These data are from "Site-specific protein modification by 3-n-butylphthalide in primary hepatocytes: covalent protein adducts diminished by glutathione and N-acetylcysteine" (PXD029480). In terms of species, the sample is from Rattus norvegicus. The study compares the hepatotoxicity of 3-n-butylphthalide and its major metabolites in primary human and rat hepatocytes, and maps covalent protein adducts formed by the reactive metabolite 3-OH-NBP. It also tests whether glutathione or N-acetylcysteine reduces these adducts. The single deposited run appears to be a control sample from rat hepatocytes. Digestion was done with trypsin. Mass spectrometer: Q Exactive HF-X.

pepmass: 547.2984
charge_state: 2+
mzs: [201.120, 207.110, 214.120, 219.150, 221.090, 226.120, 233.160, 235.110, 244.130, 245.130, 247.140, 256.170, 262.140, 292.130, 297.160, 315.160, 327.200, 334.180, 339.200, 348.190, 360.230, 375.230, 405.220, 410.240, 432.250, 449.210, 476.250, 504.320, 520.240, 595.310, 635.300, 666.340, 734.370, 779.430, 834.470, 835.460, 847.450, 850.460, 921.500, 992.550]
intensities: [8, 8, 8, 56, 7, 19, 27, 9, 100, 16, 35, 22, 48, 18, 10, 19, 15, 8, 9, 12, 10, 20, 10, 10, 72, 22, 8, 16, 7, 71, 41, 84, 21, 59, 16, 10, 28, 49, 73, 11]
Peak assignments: y2 +DK = 262.140, y3 +L = 375.230, y4 +G = 432.250, y5 +Y = 595.310, y6 +A = 666.340, y7 +L = 779.430, y8 +A = 850.460, y9 +A = 921.500, y10 +A = 992.550, b3 +TAA = 244.130, b4 +A = 315.160, b3-18 = 226.120, b4-18 = 297.160, b5-18 = 410.240, internal-AAA = 214.120, internal-YG = 221.090, internal-AY = 235.110, internal-AYG = 292.130, internal-LAY = 348.190
Sequence: TAAALAYGLDK
How sure: uncertain
Other possibilities: TAAAIAYGLDK, uncertain
The sequence fits with Ile and with Leu.
Precursor neutral mass: 1092.582 Da